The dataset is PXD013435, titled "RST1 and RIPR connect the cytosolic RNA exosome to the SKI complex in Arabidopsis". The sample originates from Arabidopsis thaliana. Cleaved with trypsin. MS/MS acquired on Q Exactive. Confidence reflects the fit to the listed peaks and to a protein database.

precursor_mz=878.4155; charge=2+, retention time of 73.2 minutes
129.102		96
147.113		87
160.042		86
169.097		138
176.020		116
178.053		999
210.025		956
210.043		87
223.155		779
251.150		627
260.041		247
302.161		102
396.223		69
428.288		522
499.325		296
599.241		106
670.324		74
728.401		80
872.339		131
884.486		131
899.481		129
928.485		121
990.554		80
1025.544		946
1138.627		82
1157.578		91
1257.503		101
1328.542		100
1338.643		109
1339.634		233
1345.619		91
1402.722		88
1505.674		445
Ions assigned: y1 147.113 | y4 428.288 | y5 499.325 | y7 728.401 | y9 884.486 | y12 1157.578 | y15 1505.674 | b2 251.150 | b5 599.241 | b8 872.339 | b12 1257.503 | b13 1328.542 | y1-H2O 129.102 | a2 223.155 | internal AP 169.097
Leading candidate: HIC(+57.02)GMTGDGVNDAPALK, 0.99
Precursor mass error: +4.8 ppm
Matched intensity: 45%
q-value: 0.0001
Precursor neutral mass: 1754.816 Da
Order not shown by the fragments: H1-I2, C3-M5, T6-D8, G9-V10, N11-D12, P14-L16